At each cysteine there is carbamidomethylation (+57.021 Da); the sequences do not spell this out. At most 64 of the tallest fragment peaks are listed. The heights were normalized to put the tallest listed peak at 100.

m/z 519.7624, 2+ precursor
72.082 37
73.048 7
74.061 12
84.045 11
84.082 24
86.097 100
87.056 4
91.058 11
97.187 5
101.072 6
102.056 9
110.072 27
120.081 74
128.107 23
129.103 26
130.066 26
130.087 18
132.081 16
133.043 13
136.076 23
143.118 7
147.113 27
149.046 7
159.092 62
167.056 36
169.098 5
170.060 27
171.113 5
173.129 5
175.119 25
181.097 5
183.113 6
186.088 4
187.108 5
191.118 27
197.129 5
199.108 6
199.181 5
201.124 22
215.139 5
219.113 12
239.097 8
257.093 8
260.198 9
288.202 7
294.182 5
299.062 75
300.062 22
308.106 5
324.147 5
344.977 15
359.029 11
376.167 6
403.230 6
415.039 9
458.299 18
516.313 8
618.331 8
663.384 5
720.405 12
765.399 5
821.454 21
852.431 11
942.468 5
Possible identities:
- WSFCPTIK, probability 99%
Mods: only the fixed ones
Precursor mass error: +9.4 ppm
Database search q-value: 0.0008
Identified fragments: imm(T) (74.061), imm(K-NH3) (84.082), imm(L/I) (86.097), imm(F) (120.081), y1-H2O (129.103), y1-NH3 (130.087), imm(C(cam)) (133.043), y1 (147.113), imm(W) (159.092), y2 (260.198), y4 (458.299), y5 (618.331), y6 (765.399), y7 (852.431)
Probable co-eluting peptide: AFTGFIVER [z=2] - y1 (175.119), b2 (219.113), y3 (403.230), y4 (516.313), y5 (663.384), y6 (720.405), y7 (821.454)

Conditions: The proteins had been digested by trypsin. Note that the instrument was Q Exactive HF.